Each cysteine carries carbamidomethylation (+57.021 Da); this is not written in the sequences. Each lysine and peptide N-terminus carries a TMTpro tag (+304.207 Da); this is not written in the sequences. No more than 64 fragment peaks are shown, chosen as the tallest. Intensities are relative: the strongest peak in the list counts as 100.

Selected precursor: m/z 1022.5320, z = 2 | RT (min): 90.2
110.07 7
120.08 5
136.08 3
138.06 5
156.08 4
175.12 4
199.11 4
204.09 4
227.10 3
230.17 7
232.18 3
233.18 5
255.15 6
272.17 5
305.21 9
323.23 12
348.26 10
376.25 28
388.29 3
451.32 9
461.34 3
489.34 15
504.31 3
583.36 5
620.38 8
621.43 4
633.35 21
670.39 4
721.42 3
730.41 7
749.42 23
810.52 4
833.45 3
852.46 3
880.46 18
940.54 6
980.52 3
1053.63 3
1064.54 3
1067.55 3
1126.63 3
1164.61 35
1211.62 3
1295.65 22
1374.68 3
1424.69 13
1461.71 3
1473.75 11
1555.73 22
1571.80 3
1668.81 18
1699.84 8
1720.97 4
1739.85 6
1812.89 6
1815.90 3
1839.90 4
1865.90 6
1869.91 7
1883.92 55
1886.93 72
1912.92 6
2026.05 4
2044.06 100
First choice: AIMEMPSFYSPTLPR [0.99]
Mods: only the fixed ones | Calculated monoisotopic mass: 2043.0494 Da | Explained intensity: 55% | Backbone bonds with an ion: 12 of 14 | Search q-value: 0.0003 | Protein: Double-stranded RNA-specific adenosine deaminase (Adar, P55266) | Protein positions: 425-439 | Species: Rattus norvegicus | Observed mass: 2043.049 Da
Ions assigned: 120.08 [F immonium]; 136.08 [Y immonium]; 175.12 [y1]; 255.15 [y2-17]; 272.17 [y2]; 305.21 [whole tag]; 348.26 [a1]; 376.25 [b1]; 461.34 [a2]; 489.34 [b2]; 583.36 [y5]; 620.38 [b3]; 670.39 [y6]; 721.42 [a4]; 749.42 [b4]; 833.45 [y7]; 852.46 [a5]; 880.46 [b5]; 980.52 [y8]; 1064.54 [b7]; 1067.55 [y9]; 1164.61 [y10]; 1211.62 [b8]; 1295.65 [y11]; 1374.68 [b9]; 1424.69 [y12]; 1461.71 [b10]; 1555.73 [y13]; 1668.81 [y14]; 2044.06 [precursor]

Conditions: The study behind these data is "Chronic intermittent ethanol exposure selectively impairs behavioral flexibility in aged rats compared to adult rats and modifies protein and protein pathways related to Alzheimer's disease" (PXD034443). Species sampled: Rattus norvegicus. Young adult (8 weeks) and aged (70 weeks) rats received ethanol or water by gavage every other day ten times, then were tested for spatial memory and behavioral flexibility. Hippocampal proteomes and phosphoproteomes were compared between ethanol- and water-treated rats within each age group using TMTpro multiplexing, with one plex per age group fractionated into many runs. Sample details: material: hippocampus; time: aged (70 weeks old at start); tmt mix: ethanol gavage and water gavage rats; fraction: 13. The protease used was trypsin. The mass spectrometer used for acquisition was Q Exactive HF.